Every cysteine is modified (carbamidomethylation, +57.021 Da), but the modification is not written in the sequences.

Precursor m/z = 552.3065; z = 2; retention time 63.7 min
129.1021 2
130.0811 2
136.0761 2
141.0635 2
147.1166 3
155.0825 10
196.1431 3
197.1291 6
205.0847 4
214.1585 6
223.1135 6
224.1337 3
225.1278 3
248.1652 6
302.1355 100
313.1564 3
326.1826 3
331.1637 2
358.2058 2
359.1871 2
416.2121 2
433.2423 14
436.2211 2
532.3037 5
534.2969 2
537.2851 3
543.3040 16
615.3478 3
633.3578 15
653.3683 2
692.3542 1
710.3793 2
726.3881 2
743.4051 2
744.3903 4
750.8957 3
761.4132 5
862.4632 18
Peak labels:
m/z 248.17: y2 +TK
m/z 433.24: y4 +GQ
m/z 532.30: y5 +V
m/z 633.36: y6 +T
m/z 761.41: y7 +Q
m/z 862.46: y8 +T
m/z 129.10: y1-H2O
m/z 358.21: y3-H2O
m/z 359.19: y3-NH3
m/z 416.21: y4-NH3
m/z 615.35: y6-H2O
m/z 743.41: y7-H2O
m/z 744.39: y7-NH3
m/z 225.13: b2-NH3
m/z 653.37: b6-H2O
m/z 710.38: b7-H2O
m/z 214.16: a2
m/z 543.30: parent-H2O++
m/z 331.16: int TQT
Top candidate: QLTQTVGQTK, probability 0.99
PTMs: none | Matched intensity: 41% | Cleavages seen: 6 of 9 | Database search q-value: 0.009 | Measured neutral mass: 1102.598 Da

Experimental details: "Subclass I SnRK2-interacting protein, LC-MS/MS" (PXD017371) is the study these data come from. The origin of the sample is Arabidopsis thaliana. Sample details: material: seedlings, GFP immunoprecipitate; extract: anti-GFP co-immunoprecipitation. Proteolytic enzyme: trypsin. Acquisition instrument: TripleTOF 5600.